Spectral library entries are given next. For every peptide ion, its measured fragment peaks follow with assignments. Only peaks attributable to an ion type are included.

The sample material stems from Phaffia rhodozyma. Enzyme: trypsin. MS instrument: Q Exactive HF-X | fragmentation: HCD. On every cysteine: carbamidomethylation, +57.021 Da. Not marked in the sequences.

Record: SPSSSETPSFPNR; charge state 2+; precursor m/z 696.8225
157.097 493 a(2)
175.119 770 y(1)
185.092 473 b(2)
254.113 251 b(3)-H2O
341.145 233 b(4)-H2O
386.215 473 y(3)
717.367 999 y(6)
818.415 431 y(7)
947.454 215 y(8)
1034.487 401 y(9)
1121.516 291 y(10)
1208.554 379 y(11)
Reliability: firm, 99%

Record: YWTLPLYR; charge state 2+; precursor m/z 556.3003
136.076 465 immonium Y
159.092 134 immonium W
175.119 136 y(1)
183.149 64 int(LP-CO)
211.144 82 int(LP)
274.663 59 y(4)²⁺
321.156 38 y(2)-NH3
322.155 342 a(2)
324.228 31 int(LPL)
350.150 200 b(2)
433.187 71 b(3)-H2O
451.198 64 b(3)
531.292 115 y(4)-NH3
548.319 560 y(4)
661.402 185 y(5)
762.450 999 y(6)
948.530 95 y(7)
Reliability: firm, 99%